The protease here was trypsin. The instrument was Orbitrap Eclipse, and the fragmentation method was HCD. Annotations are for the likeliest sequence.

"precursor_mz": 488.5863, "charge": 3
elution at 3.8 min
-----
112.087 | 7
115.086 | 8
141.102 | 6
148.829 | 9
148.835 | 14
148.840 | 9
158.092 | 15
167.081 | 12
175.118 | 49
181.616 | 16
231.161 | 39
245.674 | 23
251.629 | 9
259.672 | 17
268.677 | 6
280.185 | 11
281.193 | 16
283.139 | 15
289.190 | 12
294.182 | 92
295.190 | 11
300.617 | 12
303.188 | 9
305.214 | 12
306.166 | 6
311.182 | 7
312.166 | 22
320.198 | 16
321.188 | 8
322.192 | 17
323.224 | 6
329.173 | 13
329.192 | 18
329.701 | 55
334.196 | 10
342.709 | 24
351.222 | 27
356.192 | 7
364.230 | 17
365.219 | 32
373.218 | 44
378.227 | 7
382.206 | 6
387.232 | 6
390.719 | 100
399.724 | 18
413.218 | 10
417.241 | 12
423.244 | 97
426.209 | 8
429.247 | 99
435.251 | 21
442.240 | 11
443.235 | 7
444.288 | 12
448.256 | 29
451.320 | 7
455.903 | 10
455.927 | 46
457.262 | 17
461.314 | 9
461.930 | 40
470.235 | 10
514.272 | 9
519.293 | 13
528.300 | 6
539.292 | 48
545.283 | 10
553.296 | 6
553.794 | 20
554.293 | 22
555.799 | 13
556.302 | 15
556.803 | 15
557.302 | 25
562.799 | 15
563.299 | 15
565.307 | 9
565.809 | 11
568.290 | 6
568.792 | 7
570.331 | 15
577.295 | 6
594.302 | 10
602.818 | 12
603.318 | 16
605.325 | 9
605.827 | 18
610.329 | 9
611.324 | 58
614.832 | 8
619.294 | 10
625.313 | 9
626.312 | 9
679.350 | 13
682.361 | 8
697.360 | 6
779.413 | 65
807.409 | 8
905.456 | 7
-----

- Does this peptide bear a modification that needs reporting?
  Yes. What should be reported: a TMTpro tag on the N-terminus and phosphorylation on S3.

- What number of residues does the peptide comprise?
  Residues: 11.

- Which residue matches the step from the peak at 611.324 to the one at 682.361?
  The residue mass of alanine (A) is 71.037, which matches the gap of 71.037.

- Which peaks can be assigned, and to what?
  * 175.118 = y1
* 329.192 = y3
* 443.235 = y4
* 514.272 = y5
* 611.324 = y6
* 306.166 = y6(2+)
* 682.361 = y7
* 779.413 = y8
* 461.314 = b1
* 231.161 = b1(2+)
* 259.672 = b2(2+)
* 158.092 = y1-NH3
* 311.182 = y3-H2O
* 312.166 = y3-NH3
* 426.209 = y4-NH3
* 594.302 = y6-NH3
* 905.456 = y10-H3PO4
* 294.182 = b3-H3PO4(2+)
* 342.709 = b4-H3PO4(2+)
* 378.227 = b5-H3PO4(2+)
* 519.293 = b8-H3PO4(2+)
* 455.927 = prec-H3PO4(3+)
* 283.139 = int(PAN)
* 112.087 = R-NH3 immonium
* 305.214 = cleaved tag

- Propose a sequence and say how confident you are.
  [+304.2071]-RGS[+79.9663]PAPANPGR - secure

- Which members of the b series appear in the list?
  b1 and b2.

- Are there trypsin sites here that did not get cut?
  1 in total, after R1.